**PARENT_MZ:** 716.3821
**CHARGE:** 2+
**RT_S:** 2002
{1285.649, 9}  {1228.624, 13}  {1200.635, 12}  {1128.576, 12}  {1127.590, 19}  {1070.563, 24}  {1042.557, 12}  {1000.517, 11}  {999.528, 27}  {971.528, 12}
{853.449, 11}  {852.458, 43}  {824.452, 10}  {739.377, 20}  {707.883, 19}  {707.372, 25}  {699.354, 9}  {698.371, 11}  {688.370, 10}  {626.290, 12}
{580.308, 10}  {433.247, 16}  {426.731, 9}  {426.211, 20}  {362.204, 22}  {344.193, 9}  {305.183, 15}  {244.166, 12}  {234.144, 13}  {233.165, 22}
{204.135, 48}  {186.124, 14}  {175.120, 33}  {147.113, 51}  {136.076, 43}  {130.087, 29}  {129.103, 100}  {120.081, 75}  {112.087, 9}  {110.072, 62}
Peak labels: 129.103 (y1-H2O), 120.081 (F immonium), 147.113 (y1), 204.135 (y2), 852.458 (b8), 130.087 (y1-NH3), 999.528 (b9), 707.372 (prec-H2O++), 1070.563 (b10), 362.204 (y4), 739.377 (b7), 426.211 (b4), 1127.590 (b11), 433.247 (y5), 305.183 (y3), 186.124 (y2-H2O), 1228.624 (b12), 626.290 (b6), 1200.635 (a12), 971.528 (a9), 580.308 (y6), 1285.649 (b13), 344.193 (y4-H2O), 112.087 (R-NH3 immonium), 426.731 (b8++)
First choice: RPGDAEILFAGTGK
P(correct): 0.99
Mods: none | Calculated mass: 1430.7518 Da | Error: -1.5 ppm | Neutral mass: 1430.750 Da

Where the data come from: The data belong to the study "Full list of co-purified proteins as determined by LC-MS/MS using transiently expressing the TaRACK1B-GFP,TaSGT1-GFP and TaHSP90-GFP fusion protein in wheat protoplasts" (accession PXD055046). The sample was taken from Triticum aestivum. GFP-tagged wheat proteins TaRACK1B, TaSGT1 and TaHSP90 were transiently expressed in wheat protoplasts and immunoprecipitated to identify their co-purifying interacting proteins by LC-MS/MS. Each run holds the pull-down of one bait protein. Sample conditions: material: protoplasts; genotype: transient expression of TaSGT1-GFP; treatment: bait TaSGT1-GFP; time: 16 h after transfection; extract: immunoprecipitation eluate. The digest was prepared with trypsin. The experiment used HCD for fragmentation.